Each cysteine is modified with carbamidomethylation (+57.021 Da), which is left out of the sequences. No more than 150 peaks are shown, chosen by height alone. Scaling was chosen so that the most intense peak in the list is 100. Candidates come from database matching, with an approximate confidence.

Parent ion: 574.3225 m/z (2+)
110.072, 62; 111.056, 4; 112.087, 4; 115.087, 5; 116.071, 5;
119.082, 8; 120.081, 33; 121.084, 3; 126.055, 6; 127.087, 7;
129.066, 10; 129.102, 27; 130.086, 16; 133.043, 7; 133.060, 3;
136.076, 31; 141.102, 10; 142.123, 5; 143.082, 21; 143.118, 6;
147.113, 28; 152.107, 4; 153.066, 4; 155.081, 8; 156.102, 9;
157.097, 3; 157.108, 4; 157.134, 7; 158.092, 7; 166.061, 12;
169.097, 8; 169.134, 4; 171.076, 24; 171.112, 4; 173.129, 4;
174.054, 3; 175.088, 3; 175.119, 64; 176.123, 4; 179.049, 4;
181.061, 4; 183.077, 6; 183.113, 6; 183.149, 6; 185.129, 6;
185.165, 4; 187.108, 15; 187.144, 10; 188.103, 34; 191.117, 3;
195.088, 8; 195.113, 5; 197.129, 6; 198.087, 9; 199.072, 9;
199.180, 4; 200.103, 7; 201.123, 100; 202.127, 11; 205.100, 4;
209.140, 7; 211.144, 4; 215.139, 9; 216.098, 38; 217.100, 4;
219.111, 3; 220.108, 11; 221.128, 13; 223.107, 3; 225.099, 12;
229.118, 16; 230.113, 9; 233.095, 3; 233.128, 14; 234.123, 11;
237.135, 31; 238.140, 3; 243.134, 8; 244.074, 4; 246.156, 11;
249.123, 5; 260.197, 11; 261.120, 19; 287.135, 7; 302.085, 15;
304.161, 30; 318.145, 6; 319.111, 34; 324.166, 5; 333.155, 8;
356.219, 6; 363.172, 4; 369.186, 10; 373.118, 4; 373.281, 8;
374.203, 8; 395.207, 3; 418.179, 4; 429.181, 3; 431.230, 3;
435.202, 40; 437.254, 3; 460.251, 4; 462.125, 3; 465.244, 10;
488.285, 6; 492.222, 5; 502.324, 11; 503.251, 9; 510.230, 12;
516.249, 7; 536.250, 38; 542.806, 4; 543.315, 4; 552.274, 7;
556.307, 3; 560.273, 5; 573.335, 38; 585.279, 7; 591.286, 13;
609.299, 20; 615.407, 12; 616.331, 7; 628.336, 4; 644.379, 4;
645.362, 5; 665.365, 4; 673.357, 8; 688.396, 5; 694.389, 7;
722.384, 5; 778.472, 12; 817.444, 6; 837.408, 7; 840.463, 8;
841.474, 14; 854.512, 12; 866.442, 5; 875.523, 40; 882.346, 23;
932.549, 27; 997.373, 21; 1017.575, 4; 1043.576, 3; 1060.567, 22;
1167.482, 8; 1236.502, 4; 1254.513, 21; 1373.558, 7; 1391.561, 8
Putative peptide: NTGPYLELIK (0.99)
Modified residues: none; Precursor mass error: +1.7 ppm; Backbone bonds with an ion: 8 of 9; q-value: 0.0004; Measured neutral mass: 1146.630 Da; Order not shown by the fragments: N1-T2
Identified fragments:
129.10: y1-H2O
130.09: y1-NH3
136.08: Imm-Y
147.11: y1
188.10: a2
198.09: b2-H2O
199.07: b2-NH3
216.10: b2
217.10: b2+i
260.20: y2
373.28: y3
502.32: y4
615.41: y5
778.47: y6
875.52: y7
932.55: y8

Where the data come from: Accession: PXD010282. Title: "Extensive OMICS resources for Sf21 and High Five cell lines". The study covers Spodoptera frugiperda and Trichoplusia ni. Conditions of this sample: strain: Sf21; material: cells; extract: tryptic peptides, high pH reversed-phase prefractionated; method: MaxQuant Andromeda peak list, HCD FTMS. The protease used was trypsin. These are deconvoluted peaks, so an ion of higher charge, the precursor included, can appear at its 1+ m/z.